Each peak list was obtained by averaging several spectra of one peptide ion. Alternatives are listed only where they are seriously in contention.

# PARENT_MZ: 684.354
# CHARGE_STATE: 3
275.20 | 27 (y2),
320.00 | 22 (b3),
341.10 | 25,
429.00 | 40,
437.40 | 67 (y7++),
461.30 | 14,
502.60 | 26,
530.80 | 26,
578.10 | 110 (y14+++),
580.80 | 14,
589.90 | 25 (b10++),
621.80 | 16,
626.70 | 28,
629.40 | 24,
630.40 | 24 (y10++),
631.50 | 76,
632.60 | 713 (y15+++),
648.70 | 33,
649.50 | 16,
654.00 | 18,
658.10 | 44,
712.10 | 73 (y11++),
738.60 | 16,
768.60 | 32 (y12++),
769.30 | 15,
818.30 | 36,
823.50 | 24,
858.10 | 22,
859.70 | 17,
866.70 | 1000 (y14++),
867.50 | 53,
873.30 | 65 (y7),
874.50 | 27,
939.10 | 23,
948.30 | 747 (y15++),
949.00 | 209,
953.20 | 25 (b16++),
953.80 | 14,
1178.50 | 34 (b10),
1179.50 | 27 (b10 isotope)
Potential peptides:
* GVYPVIYEKEPLSDWQK: confident, 99%
Organism: Schizosaccharomyces pombe; Order taken from the database: G1-V2, P4-V5, E8-E10, P11-W15

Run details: Origin (species): Schizosaccharomyces pombe. Frag. method: CID. Fragments were measured at unit resolution, so match them within 0.5 m/z.